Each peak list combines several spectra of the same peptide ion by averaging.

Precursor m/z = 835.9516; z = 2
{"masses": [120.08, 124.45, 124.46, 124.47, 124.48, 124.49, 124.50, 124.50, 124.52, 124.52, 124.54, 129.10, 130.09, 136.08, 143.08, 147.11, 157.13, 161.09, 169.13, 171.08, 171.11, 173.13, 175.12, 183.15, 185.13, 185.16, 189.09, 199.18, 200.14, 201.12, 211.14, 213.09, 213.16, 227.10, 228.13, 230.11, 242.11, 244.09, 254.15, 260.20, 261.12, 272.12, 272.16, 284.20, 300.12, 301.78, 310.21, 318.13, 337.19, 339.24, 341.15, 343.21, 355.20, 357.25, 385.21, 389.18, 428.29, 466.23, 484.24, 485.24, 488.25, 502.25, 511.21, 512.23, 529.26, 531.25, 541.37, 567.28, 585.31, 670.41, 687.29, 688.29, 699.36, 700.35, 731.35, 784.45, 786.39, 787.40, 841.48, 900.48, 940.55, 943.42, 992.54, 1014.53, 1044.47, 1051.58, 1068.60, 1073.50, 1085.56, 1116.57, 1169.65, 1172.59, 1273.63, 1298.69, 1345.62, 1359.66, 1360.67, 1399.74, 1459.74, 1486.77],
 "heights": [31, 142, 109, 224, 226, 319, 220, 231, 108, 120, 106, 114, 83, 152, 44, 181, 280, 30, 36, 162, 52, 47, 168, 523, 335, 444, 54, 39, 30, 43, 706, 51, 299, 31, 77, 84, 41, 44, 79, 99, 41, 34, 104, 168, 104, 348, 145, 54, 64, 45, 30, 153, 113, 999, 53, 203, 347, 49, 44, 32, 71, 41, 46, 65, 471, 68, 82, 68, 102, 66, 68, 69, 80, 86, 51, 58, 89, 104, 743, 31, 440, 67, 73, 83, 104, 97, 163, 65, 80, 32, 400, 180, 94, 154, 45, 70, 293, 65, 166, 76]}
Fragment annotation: 147.11 (y1), 260.20 (y2), 357.25 (y3), 428.29 (y4), 541.37 (y5), 670.41 (y6), 784.45 (y7), 841.48 (y8), 940.55 (y9), 1068.60 (y10), 1169.65 (y11), 1298.69 (y12), 1399.74 (y13), 1486.77 (y14), 185.13 (b2), 272.16 (b3), 502.25 (b5), 731.35 (b7), 129.10 (y1-H2O), 130.09 (y1-NH3), 339.24 (y3-H2O), 1051.58 (y10-NH3), 254.15 (b3-H2O), 355.20 (b4-H2O), 484.24 (b5-H2O), 157.13 (a2), 300.12 (internal STE-H2O), 318.13 (internal STE)
Likeliest peptide: LASTETQVGNELAPLK (confidence 0.99)
Mods: none; Intensity explained: 37%; Species: Escherichia coli; Residues the ladder does not order: L1-A2

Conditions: Species of origin: Escherichia coli. Fragmentation method: HCD.